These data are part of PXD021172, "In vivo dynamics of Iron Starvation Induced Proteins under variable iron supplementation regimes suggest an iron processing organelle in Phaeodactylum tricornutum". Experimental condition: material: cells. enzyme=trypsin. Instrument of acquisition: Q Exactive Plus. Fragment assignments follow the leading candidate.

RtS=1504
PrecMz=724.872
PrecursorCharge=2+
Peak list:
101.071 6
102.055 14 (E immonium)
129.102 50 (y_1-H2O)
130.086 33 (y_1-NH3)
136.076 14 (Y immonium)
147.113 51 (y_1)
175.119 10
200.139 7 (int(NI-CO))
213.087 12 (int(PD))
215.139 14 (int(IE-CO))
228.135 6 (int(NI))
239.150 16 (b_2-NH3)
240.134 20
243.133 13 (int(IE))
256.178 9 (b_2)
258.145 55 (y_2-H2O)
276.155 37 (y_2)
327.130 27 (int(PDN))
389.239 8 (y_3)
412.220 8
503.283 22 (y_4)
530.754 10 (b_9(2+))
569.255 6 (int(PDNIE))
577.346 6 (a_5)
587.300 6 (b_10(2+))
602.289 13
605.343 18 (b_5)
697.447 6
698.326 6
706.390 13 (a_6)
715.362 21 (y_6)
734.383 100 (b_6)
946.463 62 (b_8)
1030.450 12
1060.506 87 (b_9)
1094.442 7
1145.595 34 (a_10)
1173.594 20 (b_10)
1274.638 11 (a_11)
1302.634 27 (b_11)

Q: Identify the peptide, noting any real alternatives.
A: VRYSVEPDNIEK
Certainty: 0.99